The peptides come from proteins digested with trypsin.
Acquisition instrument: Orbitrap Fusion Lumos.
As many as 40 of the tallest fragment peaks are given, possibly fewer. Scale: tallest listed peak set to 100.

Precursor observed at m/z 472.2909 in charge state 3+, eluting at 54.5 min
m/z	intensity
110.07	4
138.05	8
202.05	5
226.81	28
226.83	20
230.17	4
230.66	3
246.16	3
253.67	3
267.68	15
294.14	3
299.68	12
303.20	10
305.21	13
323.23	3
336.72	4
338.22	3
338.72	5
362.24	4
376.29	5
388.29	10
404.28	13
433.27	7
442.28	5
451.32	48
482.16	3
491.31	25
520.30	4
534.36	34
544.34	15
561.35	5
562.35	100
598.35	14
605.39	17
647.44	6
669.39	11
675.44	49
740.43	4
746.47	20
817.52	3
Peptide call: (tmtpro)-VSAIAAM(ox)K(tmtpro), 99%
Theoretical neutral mass: 1413.8511 Da | Matched intensity: 73% | Precursor neutral mass: 1413.851 Da
Identified fragments:
m/z 562.35: b3
m/z 675.44: b4
m/z 451.32: y1
m/z 534.36: a3
m/z 491.31: b2
m/z 746.47: b5
m/z 605.39: y3-CH4SO
m/z 267.68: y2-CH4SO²⁺
m/z 544.34: b3-H2O
m/z 598.35: y2
m/z 305.21: cleaved tag
m/z 404.28: b1
m/z 299.68: y2²⁺
m/z 669.39: y3
m/z 647.44: a4
m/z 376.29: a1
m/z 740.43: y4
m/z 817.52: b6